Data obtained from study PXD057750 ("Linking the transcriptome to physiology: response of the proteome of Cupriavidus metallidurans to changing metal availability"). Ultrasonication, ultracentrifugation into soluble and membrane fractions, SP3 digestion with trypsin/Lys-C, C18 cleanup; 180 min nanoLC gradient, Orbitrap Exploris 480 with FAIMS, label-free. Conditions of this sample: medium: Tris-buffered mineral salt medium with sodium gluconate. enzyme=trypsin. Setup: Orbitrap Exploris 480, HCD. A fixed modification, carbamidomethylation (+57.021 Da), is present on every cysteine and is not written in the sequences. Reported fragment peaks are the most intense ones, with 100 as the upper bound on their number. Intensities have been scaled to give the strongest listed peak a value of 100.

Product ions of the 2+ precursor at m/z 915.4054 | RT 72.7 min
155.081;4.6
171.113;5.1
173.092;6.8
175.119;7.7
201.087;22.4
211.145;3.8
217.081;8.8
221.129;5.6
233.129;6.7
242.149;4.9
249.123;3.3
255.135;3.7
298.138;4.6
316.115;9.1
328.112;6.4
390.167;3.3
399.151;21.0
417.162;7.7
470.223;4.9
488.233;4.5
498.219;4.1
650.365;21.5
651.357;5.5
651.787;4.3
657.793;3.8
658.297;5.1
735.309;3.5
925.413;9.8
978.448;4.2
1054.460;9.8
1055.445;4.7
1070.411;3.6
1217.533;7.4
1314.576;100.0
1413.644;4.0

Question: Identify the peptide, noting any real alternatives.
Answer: AEDTVPYECDGLAAYR - secure, 99%

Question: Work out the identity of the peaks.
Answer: 175.12 [y1], 650.37 [y6], 925.41 [y8], 1054.46 [y9], 1217.53 [y10], 1314.58 [y11], 657.79 [y11++], 1413.64 [y12], 201.09 [b2], 316.12 [b3], 417.16 [b4], 399.15 [b4-H2O], 498.22 [b5-H2O], 173.09 [a2], 171.11 [GL internal], 217.08 [DT internal], 242.15 [GLA internal], 390.17 [PYE internal], 658.30 [y11++ isotope]